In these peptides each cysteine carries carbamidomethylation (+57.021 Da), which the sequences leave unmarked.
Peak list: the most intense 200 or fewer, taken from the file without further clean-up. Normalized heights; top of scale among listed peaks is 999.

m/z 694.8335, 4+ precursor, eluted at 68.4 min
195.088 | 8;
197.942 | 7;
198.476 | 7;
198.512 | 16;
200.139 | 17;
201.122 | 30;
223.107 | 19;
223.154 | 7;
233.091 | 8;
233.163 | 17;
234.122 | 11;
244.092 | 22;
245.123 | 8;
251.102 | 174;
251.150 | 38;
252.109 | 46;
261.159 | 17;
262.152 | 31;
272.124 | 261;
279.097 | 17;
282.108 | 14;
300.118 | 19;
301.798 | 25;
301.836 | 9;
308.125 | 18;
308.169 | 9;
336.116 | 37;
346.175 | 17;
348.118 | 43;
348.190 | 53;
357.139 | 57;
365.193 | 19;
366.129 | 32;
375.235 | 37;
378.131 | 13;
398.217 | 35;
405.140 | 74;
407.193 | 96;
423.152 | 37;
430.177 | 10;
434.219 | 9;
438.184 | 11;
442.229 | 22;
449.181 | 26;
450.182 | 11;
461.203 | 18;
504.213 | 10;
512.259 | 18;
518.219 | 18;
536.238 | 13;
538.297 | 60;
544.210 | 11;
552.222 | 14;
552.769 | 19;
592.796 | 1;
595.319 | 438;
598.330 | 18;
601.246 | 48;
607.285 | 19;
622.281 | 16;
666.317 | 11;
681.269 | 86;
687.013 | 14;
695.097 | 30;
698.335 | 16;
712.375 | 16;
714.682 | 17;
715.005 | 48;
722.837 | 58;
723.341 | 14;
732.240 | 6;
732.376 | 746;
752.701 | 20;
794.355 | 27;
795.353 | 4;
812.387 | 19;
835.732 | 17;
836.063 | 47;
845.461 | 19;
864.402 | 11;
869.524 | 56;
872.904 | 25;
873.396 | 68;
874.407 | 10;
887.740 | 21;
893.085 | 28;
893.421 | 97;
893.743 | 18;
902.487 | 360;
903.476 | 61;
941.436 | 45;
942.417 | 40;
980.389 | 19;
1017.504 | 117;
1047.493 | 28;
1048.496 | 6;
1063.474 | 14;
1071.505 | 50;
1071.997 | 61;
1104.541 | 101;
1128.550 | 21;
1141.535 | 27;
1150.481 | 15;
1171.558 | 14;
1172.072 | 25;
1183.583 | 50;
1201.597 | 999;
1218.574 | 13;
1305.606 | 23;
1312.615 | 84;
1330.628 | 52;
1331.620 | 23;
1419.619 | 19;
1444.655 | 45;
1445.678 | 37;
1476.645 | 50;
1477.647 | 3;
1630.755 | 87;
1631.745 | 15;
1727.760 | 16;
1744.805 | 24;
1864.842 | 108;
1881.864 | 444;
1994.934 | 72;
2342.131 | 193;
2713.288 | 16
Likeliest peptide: VGDYSIFIHNWNEPSDGIHGYLSR
Confidence in the match: high, 99%
Mods: none
Error: +0.3 ppm
Backbone bonds with an ion: 20 of 23
From protein: Vacuolar protein 8 (SMACR_07040, A0A8S8ZXH0)
Position in protein: 450-473
Fragment annotation:
262.152,y2 +SR
375.235,y3 +L
538.297,y4 +Y
595.319,y5 +G
732.376,y6 +H
845.461,y7 +I
902.487,y8 +G
1017.504,y9 +D
1104.541,y10 +S
552.769,y10 2+
1201.597,y11 +P
1330.628,y12 +E
1444.655,y13 +N
722.837,y13 2+
1630.755,y14 +W
1744.805,y15 +N
872.904,y15 2+
1881.864,y16 +H
941.436,y16 2+
1994.934,y17 +I
1071.505,y18 2+ +F
714.682,y18 3+
2342.131,y20 +SI
1171.558,y20 2+
835.732,y21 3+ +Y
893.085,y23 3+ +GD
272.124,b3 +VGD
245.123,y2-NH3
1183.583,y11-H2O
592.796,y11-NH3 2+
1312.615,y12-H2O
1727.760,y15-NH3
864.402,y15-NH3 2+
1864.842,y16-NH3
504.213,b5-H2O
1128.550,b10-H2O
195.088,internal HG
201.122,internal SI
223.107,internal YS-CO
223.154,internal IH-CO
233.091,internal YS-H2O
233.163,internal IF-CO
244.092,internal NE
251.102,internal YS
251.150,internal IH
252.109,internal HN
261.159,internal IF
279.097,internal DY
282.108,internal PSD-H2O
300.118,internal PSD
308.169,internal GIH
336.116,internal GDY
348.118,internal DYS-H2O
348.190,internal SIF
357.139,internal PSDG
365.193,internal IHN
366.129,internal DYS
398.217,internal FIH
423.152,internal GDYS
512.259,internal FIHN
544.210,internal NWNE
607.285,internal PSDGIH
723.341,y13 2+ 13C
836.063,y21 3+ 13C
1331.620,y12 13C
1631.745,y14 13C

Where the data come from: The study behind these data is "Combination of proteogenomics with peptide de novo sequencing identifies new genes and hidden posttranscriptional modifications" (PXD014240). Source species: Sordaria macrospora. Recorded for this sample: strain: R19027 (wild type); genotype: wild type; genome: PRJNA391581; material: mycelium; time: 7 days; medium: BMM liquid medium; method: trypsin digestion, pH 8. The sample was digested using trypsin.